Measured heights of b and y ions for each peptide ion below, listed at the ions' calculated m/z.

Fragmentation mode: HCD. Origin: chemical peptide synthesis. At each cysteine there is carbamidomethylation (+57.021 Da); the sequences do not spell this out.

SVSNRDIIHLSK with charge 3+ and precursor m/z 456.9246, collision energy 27
mz:147.113 int:3 y1
mz:187.108 int:9 b2
mz:234.145 int:5 y2
mz:242.648 int:2 y4++
mz:299.190 int:1 y5++
mz:330.159 int:1 b6++
mz:347.229 int:4 y3
mz:355.732 int:2 y6++
mz:386.701 int:1 b7++
mz:443.243 int:1 b8++
mz:484.288 int:7 y4
mz:511.773 int:2 b9++
mz:548.317 int:3 y9++
mz:568.315 int:1 b10++
mz:591.833 int:100 y10++
mz:597.372 int:3 y5
mz:611.831 int:1 b11++
mz:641.367 int:7 y11++
mz:659.311 int:4 b6
mz:710.456 int:1 y6
mz:772.395 int:4 b7
mz:885.479 int:2 b8

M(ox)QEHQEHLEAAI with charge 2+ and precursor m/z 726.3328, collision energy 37
mz:132.102 int:10 y1
mz:203.139 int:15 y2
mz:276.101 int:18 b2
mz:400.156 int:6 b6++
mz:405.144 int:11 b3
mz:468.685 int:100 b7++
mz:525.227 int:20 b8++
mz:542.203 int:10 b4
mz:589.748 int:45 b9++
mz:625.267 int:15 b10++
mz:670.261 int:13 b5
mz:799.304 int:31 b6
mz:936.363 int:31 b7

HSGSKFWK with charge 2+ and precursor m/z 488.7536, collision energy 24
mz:147.113 int:48 y1
mz:225.098 int:47 b2
mz:333.192 int:20 y2
mz:415.701 int:30 b7++
mz:420.224 int:10 y7++
mz:480.261 int:100 y3
mz:497.247 int:5 b5
mz:644.315 int:6 b6
mz:752.409 int:53 y6
mz:830.394 int:32 b7
mz:839.441 int:88 y7

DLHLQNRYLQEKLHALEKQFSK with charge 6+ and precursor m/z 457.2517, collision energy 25
mz:147.113 int:28 y1
mz:229.118 int:35 b2
mz:234.145 int:22 y2
mz:255.140 int:15 y4++
mz:317.515 int:44 y8+++
mz:363.201 int:15 y9+++
mz:366.177 int:54 b3
mz:381.213 int:48 y3
mz:383.708 int:53 y6++
mz:400.896 int:19 y10+++
mz:439.236 int:32 b7++
mz:440.250 int:94 y7++
mz:443.594 int:23 y11+++
mz:475.769 int:39 y8++
mz:486.609 int:34 y12+++
mz:509.272 int:17 y4
mz:520.767 int:38 b8++
mz:529.295 int:30 y13+++
mz:577.309 int:42 b9++
mz:596.988 int:100 b14+++
mz:600.840 int:21 y10++
mz:701.376 int:21 b17+++

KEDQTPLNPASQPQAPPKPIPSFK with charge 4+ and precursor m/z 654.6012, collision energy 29
mz:147.113 int:5 y1
mz:258.145 int:1 b2
mz:294.181 int:4 y2
mz:301.643 int:4 b5++
mz:344.705 int:1 y6++
mz:350.169 int:8 b6++
mz:373.172 int:3 b3
mz:381.213 int:2 y3
mz:406.711 int:2 b7++
mz:436.255 int:2 y12+++
mz:463.733 int:11 b8++
mz:478.266 int:27 y4
mz:501.230 int:4 b4
mz:505.805 int:16 y9++
mz:512.259 int:8 b9++
mz:541.324 int:5 y10++
mz:547.777 int:2 b10++
mz:563.982 int:56 y16+++
mz:591.293 int:3 b11++
mz:601.997 int:4 y17+++
mz:602.278 int:53 b5
mz:605.353 int:2 y11++
mz:643.334 int:1 b18+++
mz:653.880 int:100 y12++
mz:672.042 int:2 y19+++
mz:688.403 int:12 y6
mz:699.331 int:3 b6
mz:717.909 int:3 y13++
mz:761.425 int:48 y14++
mz:796.943 int:17 y15++
mz:812.415 int:38 b7
mz:845.470 int:69 y16++
mz:902.491 int:8 y17++
mz:913.551 int:5 y8
mz:926.458 int:44 b8
mz:1010.603 int:41 y9
mz:1081.641 int:10 y10
mz:1181.580 int:1 b11
mz:1209.699 int:2 y11
mz:1306.752 int:20 y12

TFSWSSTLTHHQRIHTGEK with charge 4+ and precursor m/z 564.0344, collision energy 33
mz:147.113 int:27 y1
mz:249.123 int:32 b2
mz:286.145 int:3 y5++
mz:333.177 int:3 y3
mz:336.155 int:6 b3
mz:434.225 int:11 y4
mz:519.946 int:4 y13+++
mz:553.297 int:4 y9++
mz:571.283 int:4 y5
mz:577.968 int:17 y15+++
mz:621.826 int:16 y10++
mz:639.994 int:4 y16+++
mz:672.350 int:18 y11++
mz:728.892 int:14 y12++
mz:779.416 int:16 y13++
mz:822.932 int:29 y14++
mz:866.448 int:100 y15++
mz:959.488 int:5 y16++
mz:1105.586 int:4 y9

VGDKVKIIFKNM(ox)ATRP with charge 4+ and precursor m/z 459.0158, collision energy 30
mz:116.071 int:9 y1
mz:370.737 int:4 b7++
mz:373.219 int:5 y3
mz:400.219 int:12 b4
mz:417.219 int:9 y7++
mz:444.257 int:10 y4
mz:490.753 int:22 y8++
mz:499.287 int:8 b5
mz:521.313 int:7 y13+++
mz:547.295 int:25 y9++
mz:559.655 int:6 y14+++
mz:573.331 int:18 b15+++
mz:578.663 int:100 y15+++
mz:591.292 int:7 y5
mz:603.837 int:12 y10++
mz:667.884 int:11 y11++
mz:705.335 int:11 y6
mz:717.419 int:8 y12++
mz:833.430 int:5 y7

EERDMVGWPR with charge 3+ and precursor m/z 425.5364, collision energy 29
mz:175.119 int:29 y1
mz:272.172 int:39 y2
mz:458.251 int:15 y3
mz:515.273 int:100 y4
mz:530.221 int:18 b4
mz:614.341 int:9 y5
mz:661.261 int:29 b5
mz:817.351 int:9 b7

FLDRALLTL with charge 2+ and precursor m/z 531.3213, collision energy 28
mz:132.102 int:30 y1
mz:233.150 int:41 y2
mz:261.160 int:10 b2
mz:346.234 int:2 y3
mz:401.245 int:9 y7++
mz:415.250 int:4 b7++
mz:465.774 int:11 b8++
mz:532.288 int:4 b4
mz:603.325 int:5 b5
mz:716.409 int:40 b6
mz:801.483 int:81 y7
mz:829.493 int:100 b7
mz:914.567 int:13 y8
mz:930.541 int:32 b8

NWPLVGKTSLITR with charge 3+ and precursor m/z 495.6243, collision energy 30
mz:175.119 int:9 y1
mz:276.167 int:4 y2
mz:301.130 int:10 b2
mz:389.251 int:5 y3
mz:409.758 int:2 y7++
mz:438.269 int:6 y8++
mz:487.803 int:19 y9++
mz:502.335 int:4 y4
mz:511.266 int:1 b4
mz:544.345 int:16 y10++
mz:589.367 int:8 y5
mz:592.872 int:100 y11++
mz:605.353 int:1 b11++
mz:685.911 int:2 y12++
mz:690.414 int:19 y6
mz:818.509 int:5 y7
mz:875.531 int:26 y8
mz:974.599 int:18 y9
mz:1087.683 int:2 y10

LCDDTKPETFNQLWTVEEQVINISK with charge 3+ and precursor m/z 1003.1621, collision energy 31
mz:147.113 int:17 y1
mz:234.145 int:79 y2
mz:274.122 int:55 b2
mz:347.229 int:26 y3
mz:389.149 int:13 b3
mz:461.272 int:100 y4
mz:504.176 int:23 b4
mz:574.356 int:71 y5
mz:605.224 int:29 b5
mz:661.290 int:24 b11++
mz:673.424 int:32 y6
mz:725.319 int:54 b12++
mz:733.319 int:30 b6
mz:781.861 int:14 b13++
mz:801.483 int:25 y7
mz:874.901 int:9 b14++
mz:925.425 int:6 b15++
mz:930.525 int:43 y8
mz:959.414 int:11 b8
mz:1059.568 int:83 y9
mz:1158.636 int:47 y10
mz:1207.530 int:19 b10
mz:1259.684 int:79 y11
mz:1321.573 int:20 b11
mz:1445.763 int:49 y12
mz:1449.631 int:18 b12
mz:1558.848 int:8 y13
mz:1562.716 int:18 b13
mz:1748.795 int:3 b14

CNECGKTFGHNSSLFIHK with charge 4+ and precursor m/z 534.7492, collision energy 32
mz:147.113 int:81 y1
mz:272.666 int:10 y4++
mz:275.081 int:33 b2
mz:284.172 int:100 y2
mz:397.256 int:58 y3
mz:404.123 int:50 b3
mz:435.841 int:28 b11+++
mz:541.791 int:8 y9++
mz:544.324 int:72 y4
mz:570.301 int:33 y10++
mz:596.237 int:10 b10++
mz:621.305 int:25 y16+++
mz:643.836 int:15 y11++
mz:657.408 int:42 y5
mz:659.320 int:34 y17+++
mz:694.359 int:56 y12++
mz:740.291 int:24 b13++
mz:744.440 int:53 y6
mz:796.833 int:12 b14++
mz:831.472 int:57 y7
mz:866.933 int:11 y15++
mz:870.367 int:9 b15++
mz:945.515 int:31 y8

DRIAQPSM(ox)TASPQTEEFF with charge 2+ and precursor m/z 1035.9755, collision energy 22
mz:313.155 int:17 y2
mz:385.219 int:6 b3
mz:456.257 int:17 b4
mz:571.240 int:5 y4
mz:584.315 int:100 b5
mz:672.288 int:12 y5
mz:700.335 int:4 b13++
mz:750.859 int:6 b14++
mz:815.380 int:14 b15++
mz:879.902 int:85 b16++
mz:897.399 int:60 y7
mz:915.435 int:15 b8
mz:953.436 int:61 b17++
mz:984.431 int:26 y8
mz:1016.483 int:9 b9
mz:1087.520 int:32 b10
mz:1174.552 int:72 b11
mz:1399.663 int:12 b13
mz:1487.636 int:15 y13